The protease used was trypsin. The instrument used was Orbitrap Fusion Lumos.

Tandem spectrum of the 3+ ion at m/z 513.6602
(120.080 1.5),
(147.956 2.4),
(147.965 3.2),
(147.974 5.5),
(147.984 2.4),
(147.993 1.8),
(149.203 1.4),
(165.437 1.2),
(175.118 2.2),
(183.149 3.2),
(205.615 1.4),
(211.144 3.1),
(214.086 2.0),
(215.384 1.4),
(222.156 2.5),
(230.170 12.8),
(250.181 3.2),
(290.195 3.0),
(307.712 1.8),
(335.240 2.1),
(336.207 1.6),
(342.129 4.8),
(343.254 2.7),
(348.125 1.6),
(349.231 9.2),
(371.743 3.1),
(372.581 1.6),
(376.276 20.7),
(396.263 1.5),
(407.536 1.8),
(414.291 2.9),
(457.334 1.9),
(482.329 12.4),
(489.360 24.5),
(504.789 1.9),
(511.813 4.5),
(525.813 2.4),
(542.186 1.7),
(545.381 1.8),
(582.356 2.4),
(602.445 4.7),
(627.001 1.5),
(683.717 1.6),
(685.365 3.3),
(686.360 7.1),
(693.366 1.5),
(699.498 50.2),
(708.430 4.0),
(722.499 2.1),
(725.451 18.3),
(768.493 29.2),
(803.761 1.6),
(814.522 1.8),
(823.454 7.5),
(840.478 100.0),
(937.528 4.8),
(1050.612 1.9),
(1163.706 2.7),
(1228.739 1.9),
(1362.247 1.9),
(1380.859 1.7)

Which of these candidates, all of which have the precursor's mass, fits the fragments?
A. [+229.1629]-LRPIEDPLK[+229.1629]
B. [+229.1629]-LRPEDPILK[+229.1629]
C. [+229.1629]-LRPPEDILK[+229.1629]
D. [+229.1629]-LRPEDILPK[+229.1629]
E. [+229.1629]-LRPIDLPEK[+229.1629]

B fits best. Matched b and y ions by option: 8 for A, 14 for B, 10 for C, 9 for D and 5 for E.

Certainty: 99%
What each peak is:
int PI-CO: 183.149
int PI: 211.144
whole tag: 230.170
b_2++: 250.181
b_3-NH3++: 290.195
int PED: 342.129
b_1: 343.254
y_1: 376.276
b_2-NH3: 482.329
y_2: 489.360
y_7-H2O++: 511.813
b_7++: 525.813
b_8++: 582.356
y_3: 602.445
y_4: 699.498
b_4-NH3: 708.430
b_4: 725.451
y_5: 814.522
b_5-NH3: 823.454
b_5: 840.478
b_6: 937.528
b_7: 1050.612
b_8: 1163.706